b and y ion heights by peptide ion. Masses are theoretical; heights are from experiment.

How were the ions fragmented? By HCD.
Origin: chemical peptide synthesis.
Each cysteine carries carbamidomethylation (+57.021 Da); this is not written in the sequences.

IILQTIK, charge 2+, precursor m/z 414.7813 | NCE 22
> 147.113=16 = y1
> 227.175=236 = b2
> 245.155=1 = y4^2+
> 260.197=11 = y2
> 301.697=10 = y5^2+
> 340.259=8 = b3
> 358.239=17 = y6^2+
> 361.245=28 = y3
> 468.318=1 = b4
> 489.303=57 = y4
> 569.366=6 = b5
> 602.387=999 = y5
> 682.450=1 = b6
> 715.471=215 = y6

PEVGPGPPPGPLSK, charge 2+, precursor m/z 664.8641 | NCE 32
> 147.113=145 = y1
> 227.103=999 = b2
> 234.145=127 = y2
> 326.171=331 = b3
> 383.193=154 = b4
> 396.734=123 = y8^2+
> 425.245=19 = y9^2+
> 444.282=64 = y4
> 473.771=282 = y10^2+
> 501.303=51 = y5
> 502.282=160 = y11^2+
> 537.267=53 = b6
> 551.816=79 = y12^2+
> 598.356=146 = y6
> 616.338=54 = y13^2+
> 634.320=40 = b7
> 695.409=302 = y7
> 731.372=35 = b8
> 792.461=530 = y8
> 849.483=237 = y9
> 885.446=68 = b10
> 946.536=448 = y10
> 1003.557=610 = y11
> 1095.583=29 = b12
> 1102.625=291 = y12
> 1231.668=51 = y13

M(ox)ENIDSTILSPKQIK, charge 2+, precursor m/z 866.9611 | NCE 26
> 147.113=160 = y1
> 260.197=120 = y2
> 277.085=455 = b2
> 388.255=81 = y3
> 391.128=435 = b3
> 504.212=395 = b4
> 613.403=794 = y5
> 619.239=387 = b5
> 671.901=56 = y12^2+
> 700.435=873 = y6
> 706.271=49 = b6
> 728.922=319 = y13^2+
> 737.366=89 = b13^2+
> 793.443=56 = y14^2+
> 793.908=127 = b14^2+
> 807.319=89 = b7
> 813.519=600 = y7
> 920.403=112 = b8
> 926.603=371 = y8
> 1027.651=312 = y9
> 1033.487=154 = b9
> 1114.683=488 = y10
> 1120.519=93 = b10
> 1229.710=999 = y11
> 1342.794=180 = y12
> 1456.837=121 = y13
> 1473.725=62 = b13

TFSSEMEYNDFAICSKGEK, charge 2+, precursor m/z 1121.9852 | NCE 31
> 249.123=519 = b2
> 333.177=331 = y3
> 336.155=120 = b3
> 461.272=83 = y4
> 548.304=434 = y5
> 708.334=999 = y6
> 821.419=327 = y7
> 892.456=319 = y8
> 997.927=81 = y17^2+
> 1039.524=451 = y9
> 1154.551=146 = y10
> 1268.594=386 = y11
> 1431.657=409 = y12
> 1560.700=153 = y13
> 1691.740=116 = y14